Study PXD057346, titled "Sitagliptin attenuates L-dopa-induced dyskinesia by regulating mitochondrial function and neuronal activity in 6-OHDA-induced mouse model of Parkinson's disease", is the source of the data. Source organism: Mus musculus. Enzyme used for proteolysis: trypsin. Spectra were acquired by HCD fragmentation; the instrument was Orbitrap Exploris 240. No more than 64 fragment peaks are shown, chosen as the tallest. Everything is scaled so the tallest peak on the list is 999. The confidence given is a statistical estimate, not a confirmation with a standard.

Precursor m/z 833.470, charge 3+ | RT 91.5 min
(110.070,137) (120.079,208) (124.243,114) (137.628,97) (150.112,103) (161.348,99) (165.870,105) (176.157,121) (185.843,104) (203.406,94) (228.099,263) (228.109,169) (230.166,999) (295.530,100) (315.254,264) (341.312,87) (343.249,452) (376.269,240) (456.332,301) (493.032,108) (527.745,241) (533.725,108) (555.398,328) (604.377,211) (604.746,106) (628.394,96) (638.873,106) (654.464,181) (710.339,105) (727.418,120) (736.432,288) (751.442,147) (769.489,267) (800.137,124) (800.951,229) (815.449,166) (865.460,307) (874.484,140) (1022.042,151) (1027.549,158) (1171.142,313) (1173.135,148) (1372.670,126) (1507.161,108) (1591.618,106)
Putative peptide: [TMT6plex]-LLVVDK[TMT6plex]ETDEFFK[Succinyl]K[TMT6plex] (0.90)
Theoretical neutral mass: 2497.4288 Da; Matched intensity: 61%; Backbone bonds with an ion: 12 of 13; Protein: Na(+)/H(+) exchange regulatory cofactor NHE-RF1 (Nherf1, P70441); Residues: 223-236; Taxon: Mus musculus; Precursor neutral mass: 2497.388 Da; Residues whose order the peaks leave open: T8-D9
Peak annotations: 120.08 -> imm. F, 230.17 -> whole tag, 315.25 -> a1, 343.25 -> b1, 376.27 -> y1, 456.33 -> b2, 555.40 -> b3, 604.38 -> y2, 628.39 -> b7++, 654.46 -> b4, 727.42 -> b9-H2O++, 736.43 -> b9++, 751.44 -> y3, 769.49 -> b5, 800.95 -> b10++, 865.46 -> y9++, 874.48 -> b11++, 1022.04 -> y12++, 1027.55 -> y5, 1372.67 -> y8